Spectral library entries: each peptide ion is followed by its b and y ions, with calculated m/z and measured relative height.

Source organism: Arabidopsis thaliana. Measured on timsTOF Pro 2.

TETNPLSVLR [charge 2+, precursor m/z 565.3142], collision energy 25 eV
	288.203 140 (y2)
	446.188 355 (b4)
	474.303 419 (y4)
	587.388 235 (y5)
	656.325 145 (b6)
	684.440 1000 (y6)
	798.483 232 (y7)
	899.531 223 (y8)

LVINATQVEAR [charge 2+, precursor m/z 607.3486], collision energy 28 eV
	213.160 553 (b2)
	375.199 709 (y3)
	474.267 810 (y4)
	511.324 598 (b5)
	602.326 737 (y5)
	703.373 604 (y6)
	774.410 1000 (y7)
	839.499 469 (b8)
	888.453 318 (y8)
	1001.537 408 (y9)
	1100.606 313 (y10)

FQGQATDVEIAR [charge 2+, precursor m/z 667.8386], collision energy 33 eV
	276.134 950 (b2)
	333.156 940 (b3)
	488.283 900 (y4)
	532.251 1000 (b5)
	587.351 850 (y5)
	702.378 760 (y6)
	748.326 900 (b7)
	803.426 430 (y7)
	874.463 890 (y8)
	1059.543 830 (y10)

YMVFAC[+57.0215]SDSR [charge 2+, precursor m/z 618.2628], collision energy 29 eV
	295.111 567 (b2)
	394.180 1000 (b3)
	464.210 439 (y4)
	624.241 867 (y5)
	695.278 733 (y6)
	842.346 417 (y7)
	941.415 439 (y8)
	1072.455 272 (y9)

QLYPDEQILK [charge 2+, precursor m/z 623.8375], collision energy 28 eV
	373.281 716 (y3)
	405.213 873 (b3)
	501.340 1000 (y4)
	630.382 418 (y5)
	745.409 582 (y6)
	746.336 702 (b6)
	842.462 901 (y7)
	987.478 582 (b8)
	1005.525 64 (y8)
	1118.609 674 (y9)

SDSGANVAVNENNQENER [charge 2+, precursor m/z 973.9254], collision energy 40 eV
	418.204 292 (y3)
	532.200 1000 (b6)
	547.247 623 (y4)
	631.268 708 (b7)
	675.306 631 (y5)
	702.305 769 (b8)
	789.349 646 (y6)
	801.374 631 (b9)
	903.391 646 (y7)
	915.417 354 (b10)
	1032.434 300 (y8)
	1146.477 615 (y9)
	1245.545 338 (y10)
	1316.583 277 (y11)
	1415.651 200 (y12)